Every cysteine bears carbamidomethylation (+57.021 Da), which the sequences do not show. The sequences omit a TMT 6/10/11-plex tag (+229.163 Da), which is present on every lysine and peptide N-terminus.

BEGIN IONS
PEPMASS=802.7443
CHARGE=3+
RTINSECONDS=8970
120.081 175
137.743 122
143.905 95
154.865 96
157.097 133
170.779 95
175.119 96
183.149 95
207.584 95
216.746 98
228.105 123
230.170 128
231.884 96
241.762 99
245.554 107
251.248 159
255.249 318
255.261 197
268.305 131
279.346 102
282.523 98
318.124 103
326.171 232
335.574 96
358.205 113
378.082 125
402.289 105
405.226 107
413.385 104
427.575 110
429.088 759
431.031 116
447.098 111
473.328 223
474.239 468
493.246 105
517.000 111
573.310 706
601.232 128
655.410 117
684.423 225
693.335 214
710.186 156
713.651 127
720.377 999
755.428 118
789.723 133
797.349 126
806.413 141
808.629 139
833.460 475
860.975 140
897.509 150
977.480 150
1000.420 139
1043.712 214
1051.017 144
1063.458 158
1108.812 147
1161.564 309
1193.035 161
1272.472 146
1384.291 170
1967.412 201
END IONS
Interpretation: DEVFLPLDSPSGNITGTVCR
Match probability: 0.90
Chemical formula: C101[13C]4H169N26[15N]O35S | Theoretical neutral mass: 2405.2100 Da | Precursor error: +0.5 ppm | Intensity explained: 36% | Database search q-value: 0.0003 | Neutral mass: 2405.211 Da | Residues the ladder does not order: D1-E2, P6-S9, P10-S11, G12-N13, T15-C19
Fragment matches: 120.081 (F immonium), 175.119 (y1), 230.170 (tag ion), 318.124 (y2-NH3), 326.171 (int(PLD)), 474.239 (b2), 573.310 (b3), 693.335 (y6), 720.377 (b4), 806.413 (y7), 833.460 (b5), 977.480 (y9), 1161.564 (y11)

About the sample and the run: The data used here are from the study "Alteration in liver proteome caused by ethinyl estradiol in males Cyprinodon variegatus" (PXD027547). The sample is from Cyprinodon variegatus. The sample: run type: fraction series; material: liver; sex: male; TMT mix: 5 ethinyl estradiol 100 ng/L pools and 5 solvent control (DMSO) pools; time: 7 days exposure. The protease here was trypsin. Note that the instrument was LTQ Orbitrap Elite.